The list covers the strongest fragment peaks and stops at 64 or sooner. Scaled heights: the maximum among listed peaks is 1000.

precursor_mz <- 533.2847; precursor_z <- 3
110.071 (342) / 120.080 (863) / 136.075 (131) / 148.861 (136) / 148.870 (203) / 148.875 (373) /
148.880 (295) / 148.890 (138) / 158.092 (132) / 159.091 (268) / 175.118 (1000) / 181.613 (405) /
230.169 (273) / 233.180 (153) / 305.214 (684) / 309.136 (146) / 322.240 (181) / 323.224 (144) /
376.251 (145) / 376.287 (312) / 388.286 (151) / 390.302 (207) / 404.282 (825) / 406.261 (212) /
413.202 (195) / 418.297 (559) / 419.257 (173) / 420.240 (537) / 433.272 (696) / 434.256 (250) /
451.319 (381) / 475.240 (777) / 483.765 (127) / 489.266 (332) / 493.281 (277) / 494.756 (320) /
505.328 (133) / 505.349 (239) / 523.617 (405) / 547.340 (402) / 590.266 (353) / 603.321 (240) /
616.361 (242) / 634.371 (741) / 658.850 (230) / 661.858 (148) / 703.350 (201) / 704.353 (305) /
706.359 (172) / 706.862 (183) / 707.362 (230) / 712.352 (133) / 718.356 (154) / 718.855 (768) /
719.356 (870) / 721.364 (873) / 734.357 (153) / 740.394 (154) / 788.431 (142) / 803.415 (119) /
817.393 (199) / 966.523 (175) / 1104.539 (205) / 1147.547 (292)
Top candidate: [TMTpro]-IESFNIDHYR
Estimated confidence: 0.90
Could also be: none found
Modified residues: a TMTpro tag on the N-terminus | Chemical formula: C66[13C]7H109N17[15N]2O21 | Theoretical neutral mass: 1596.8221 Da | Error: +6.4 ppm | Explained intensity: 33% | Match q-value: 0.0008 | Measured neutral mass: 1596.832 Da | Order taken from the database: H8-Y9
Matched peaks: 110.071 Imm-H, 120.080 Imm-F, 136.075 Imm-Y, 158.092 y(1)-NH3, 175.118 y(1), 305.214 tag ion, 390.302 a(1), 418.297 b(1), 475.240 y(3), 547.340 b(2), 590.266 y(4), 616.361 b(3)-H2O, 634.371 b(3), 703.350 y(5), 817.393 y(6)

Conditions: Sample source (organism): Homo sapiens. Sample conditions: material: Merkel cell carcinoma cells. The peptides come from proteins digested with trypsin. Instrument and fragmentation method: Orbitrap Eclipse, HCD.